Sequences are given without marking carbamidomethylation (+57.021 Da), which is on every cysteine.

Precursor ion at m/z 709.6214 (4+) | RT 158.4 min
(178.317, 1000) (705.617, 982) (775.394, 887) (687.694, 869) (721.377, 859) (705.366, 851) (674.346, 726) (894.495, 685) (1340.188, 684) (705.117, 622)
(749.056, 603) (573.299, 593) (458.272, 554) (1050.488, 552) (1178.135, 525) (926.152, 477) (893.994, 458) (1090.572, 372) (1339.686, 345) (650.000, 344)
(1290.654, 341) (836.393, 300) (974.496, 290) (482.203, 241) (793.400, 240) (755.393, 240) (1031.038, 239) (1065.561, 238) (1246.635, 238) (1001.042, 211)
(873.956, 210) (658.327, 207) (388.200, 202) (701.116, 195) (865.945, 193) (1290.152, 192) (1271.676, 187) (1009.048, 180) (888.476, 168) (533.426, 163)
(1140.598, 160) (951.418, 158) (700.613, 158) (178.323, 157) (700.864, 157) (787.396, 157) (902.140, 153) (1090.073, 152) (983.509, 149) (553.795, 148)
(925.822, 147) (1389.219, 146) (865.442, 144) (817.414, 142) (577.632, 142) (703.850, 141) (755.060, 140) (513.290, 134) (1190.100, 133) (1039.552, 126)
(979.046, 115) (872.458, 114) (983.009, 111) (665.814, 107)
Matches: {"DYWKPEDVKIDNLIFAITTDPSVR": "99%"}
Elemental formula: C130H199N31O40 | Explained intensity: 80% | Cleavages seen: 17 of 23 | Order not fixed by the main ion series: Y2-W3, K4-P5, K9-D11, N12-L13, F15-A16
Assigned peaks:
705.617,precursor-NH3++++ isotope
775.394,y7
687.694,b17+++
721.377,b18+++
705.366,precursor-NH3++++
674.346,y6
894.495,z16++ isotope
1340.188,c23++ isotope
705.117,precursor-H2O++++
573.299,y5
458.272,y4
1050.488,c8
1178.135,z21++
893.994,z16++
1090.572,z10
1339.686,c23++
650.000,b16+++
1290.654,c10-H
836.393,c6
974.496,b16++
482.203,c3
793.400,b20+++
755.393,b19+++ isotope
1031.038,b17++
1065.561,z19++
1246.635,c21++
1001.042,z18++
873.956,c14++
658.327,z6
388.200,y7++
865.945,b14++ isotope
1290.152,c22++
1009.048,y18++
888.476,y8
1140.598,c19++
951.418,c7
902.140,z23+++
1090.073,c18++
983.509,c16++ isotope
553.795,y10++
865.442,b14++
817.414,c13++
703.850,c11++
755.060,b19+++
1039.552,c17++
872.458,z8
983.009,c16++

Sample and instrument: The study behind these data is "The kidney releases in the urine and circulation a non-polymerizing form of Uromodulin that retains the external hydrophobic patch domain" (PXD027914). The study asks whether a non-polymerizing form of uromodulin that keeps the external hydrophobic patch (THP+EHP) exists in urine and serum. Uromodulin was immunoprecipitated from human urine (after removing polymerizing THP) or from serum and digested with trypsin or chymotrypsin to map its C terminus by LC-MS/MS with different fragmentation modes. Conditions of this sample: organism: Homo sapiens; method: Orbitrap Fusion Lumos, trypsin digest, EThcD. Proteolytic enzyme: trypsin. Ions fragmented via EThcD.